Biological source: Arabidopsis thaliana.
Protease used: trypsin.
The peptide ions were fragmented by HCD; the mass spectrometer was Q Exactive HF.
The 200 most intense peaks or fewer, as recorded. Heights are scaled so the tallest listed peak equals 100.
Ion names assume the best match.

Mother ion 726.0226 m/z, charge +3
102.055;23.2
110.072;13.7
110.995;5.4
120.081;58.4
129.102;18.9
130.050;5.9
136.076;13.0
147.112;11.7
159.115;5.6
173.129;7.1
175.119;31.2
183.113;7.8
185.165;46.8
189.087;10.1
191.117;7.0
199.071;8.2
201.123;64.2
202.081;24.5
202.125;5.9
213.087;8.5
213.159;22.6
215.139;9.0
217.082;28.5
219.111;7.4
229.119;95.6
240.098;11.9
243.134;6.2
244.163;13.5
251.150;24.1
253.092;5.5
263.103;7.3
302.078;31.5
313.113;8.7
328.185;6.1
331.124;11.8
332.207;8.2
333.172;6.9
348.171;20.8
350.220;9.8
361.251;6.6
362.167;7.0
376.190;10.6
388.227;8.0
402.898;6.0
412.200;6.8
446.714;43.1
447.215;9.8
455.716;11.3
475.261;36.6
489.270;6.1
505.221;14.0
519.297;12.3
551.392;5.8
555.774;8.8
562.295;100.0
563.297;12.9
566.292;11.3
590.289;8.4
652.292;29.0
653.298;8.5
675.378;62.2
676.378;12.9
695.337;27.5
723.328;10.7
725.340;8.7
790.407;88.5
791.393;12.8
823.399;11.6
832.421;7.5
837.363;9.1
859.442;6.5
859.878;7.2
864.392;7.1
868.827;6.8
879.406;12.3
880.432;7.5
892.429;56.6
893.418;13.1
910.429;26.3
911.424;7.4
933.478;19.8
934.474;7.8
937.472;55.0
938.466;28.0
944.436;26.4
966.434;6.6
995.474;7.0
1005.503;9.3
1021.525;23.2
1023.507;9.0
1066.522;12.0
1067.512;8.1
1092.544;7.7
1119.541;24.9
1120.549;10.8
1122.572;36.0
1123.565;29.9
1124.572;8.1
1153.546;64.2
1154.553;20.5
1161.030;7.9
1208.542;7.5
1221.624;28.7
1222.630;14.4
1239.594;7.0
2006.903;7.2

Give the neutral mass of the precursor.
First m/z − 1.00728, then × 3: 2175.046 Da.

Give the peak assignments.
immonium E at 102.055, immonium H at 110.072, immonium F at 120.081, SL-CO internal at 173.129, y1 at 175.119, SL-H2O internal at 183.113, LV-CO internal at 185.165, SE-CO internal at 189.087, SE-H2O internal at 199.071, SL internal at 201.123, SN internal at 202.081, SL internal isotope at 202.125, LV internal at 213.159, SE internal at 217.082, DI internal at 229.119, b2 at 251.150, FD internal at 263.103, b3-H2O at 332.207, b6++ at 348.171, b3 at 350.220, y3 at 388.227, b7++ at 412.200, b8-H2O++ at 446.714, b8-H2O++ isotope at 447.215, b8++ at 455.716, y4 at 475.261, b10++ at 555.774, y5 at 562.295, y5 isotope at 563.297, b5 at 566.292, y6 at 675.378, y6 isotope at 676.378, b6 at 695.337, y7 at 790.407, b7 at 823.399, b8 at 910.429, b8 isotope at 911.424, y8 at 937.472, b9-H2O at 1005.503, b9 at 1023.507, y9 at 1066.522, y10 at 1153.546, y10 isotope at 1154.553, b11 at 1239.594

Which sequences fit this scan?
1. HLVSEEQSLSEFDISSNVR (prob. 99%)

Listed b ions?
b2, b3, b5, b6, b7, b8, b9, b10 and b11.

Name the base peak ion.
mz=562.295; ion=y5; description=the last 5 residues (SSNVR), charge 1+

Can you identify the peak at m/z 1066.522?
The ion at m/z 1066.522 is y9, corresponding to the last 9 residues (EFDISSNVR), charge 1+.